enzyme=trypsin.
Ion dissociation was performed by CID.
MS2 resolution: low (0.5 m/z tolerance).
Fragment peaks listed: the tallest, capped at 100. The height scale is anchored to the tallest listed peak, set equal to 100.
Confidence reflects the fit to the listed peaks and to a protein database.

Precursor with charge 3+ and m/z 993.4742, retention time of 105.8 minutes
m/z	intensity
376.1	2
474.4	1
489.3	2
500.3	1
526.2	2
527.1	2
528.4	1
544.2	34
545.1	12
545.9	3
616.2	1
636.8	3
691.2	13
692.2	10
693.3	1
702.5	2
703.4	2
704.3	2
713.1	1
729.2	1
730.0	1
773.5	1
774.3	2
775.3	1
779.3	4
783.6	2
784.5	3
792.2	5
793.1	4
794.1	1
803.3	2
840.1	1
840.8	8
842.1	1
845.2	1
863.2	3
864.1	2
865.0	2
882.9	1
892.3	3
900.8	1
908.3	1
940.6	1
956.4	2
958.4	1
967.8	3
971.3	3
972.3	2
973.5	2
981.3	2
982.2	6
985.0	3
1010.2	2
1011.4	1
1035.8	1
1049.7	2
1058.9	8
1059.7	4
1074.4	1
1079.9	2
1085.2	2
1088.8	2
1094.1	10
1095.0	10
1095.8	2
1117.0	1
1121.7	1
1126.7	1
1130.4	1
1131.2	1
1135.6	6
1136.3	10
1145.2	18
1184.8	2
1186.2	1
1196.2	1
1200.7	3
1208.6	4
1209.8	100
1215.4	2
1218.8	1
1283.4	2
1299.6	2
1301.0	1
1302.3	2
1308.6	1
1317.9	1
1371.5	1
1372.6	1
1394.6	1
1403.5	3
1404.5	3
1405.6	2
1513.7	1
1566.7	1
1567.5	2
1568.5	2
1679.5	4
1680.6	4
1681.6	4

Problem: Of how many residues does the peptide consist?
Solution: 24 amino acid residues.

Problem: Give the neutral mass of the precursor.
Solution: Computed: 2977.401 Da. Method: (m/z − 1.00728) × 3.

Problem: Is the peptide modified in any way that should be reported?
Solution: Yes, namely a TMT 6/10/11-plex tag on the N-terminus and carbamidomethylation on C14.

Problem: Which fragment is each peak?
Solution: y5 544.2, y6 691.2, y7 792.2, y8 863.2, y9 1010.2, b7 971.3, b11 1403.5, b13 1679.5, b15²⁺ 985.0, b17²⁺ 1094.1, y5-NH3 527.1, y7-H2O 774.3, y13-H2O²⁺ 779.3, b18-H2O²⁺ 1135.6, y5 13C 545.1, y7-H2O 13C 775.3, b7 13C 972.3, y9 13C 1011.4, b13 13C 1680.6

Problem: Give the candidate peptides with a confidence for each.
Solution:
  (+229.16)-LSGLELEDEGMYIC(+57.02)EFATFPTGNR: 99%

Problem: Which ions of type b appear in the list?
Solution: b7, b11, b13, b15 and b17.

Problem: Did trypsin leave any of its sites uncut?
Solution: No missed cleavages.

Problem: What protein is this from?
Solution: Nectin-1 (Nectin1, Q9JKF6), residues 111 to 134.

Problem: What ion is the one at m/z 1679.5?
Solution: The ion observed at m/z 1679.5 is b13. It represents the first 13 residues (LSGLELEDEGMYI), charge 1+.